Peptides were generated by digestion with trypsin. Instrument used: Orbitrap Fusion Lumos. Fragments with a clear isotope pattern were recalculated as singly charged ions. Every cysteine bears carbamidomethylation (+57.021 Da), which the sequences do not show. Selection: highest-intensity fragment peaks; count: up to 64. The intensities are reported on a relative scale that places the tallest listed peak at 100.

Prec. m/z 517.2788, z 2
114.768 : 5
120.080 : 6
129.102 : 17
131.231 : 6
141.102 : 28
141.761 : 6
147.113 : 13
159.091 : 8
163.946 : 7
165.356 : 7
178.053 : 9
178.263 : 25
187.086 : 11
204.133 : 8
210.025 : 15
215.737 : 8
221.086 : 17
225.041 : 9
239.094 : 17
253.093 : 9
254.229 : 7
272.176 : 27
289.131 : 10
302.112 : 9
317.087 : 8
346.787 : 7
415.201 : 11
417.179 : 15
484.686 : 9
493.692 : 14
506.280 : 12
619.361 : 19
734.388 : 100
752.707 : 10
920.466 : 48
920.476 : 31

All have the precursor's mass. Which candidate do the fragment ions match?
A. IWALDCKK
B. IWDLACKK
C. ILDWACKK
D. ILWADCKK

Pick B, IWDLACKK. The b and y ions that match come to 3 for A, 6 for B, 3 for C and 2 for D.

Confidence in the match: 98%
Interpreted peaks:
mz,ion
129.10,y1-H2O
147.11,y1
159.09,imm. W
272.18,a2
302.11,internal WD
415.20,b3
506.28,y4
619.36,y5
734.39,y6
920.47,y7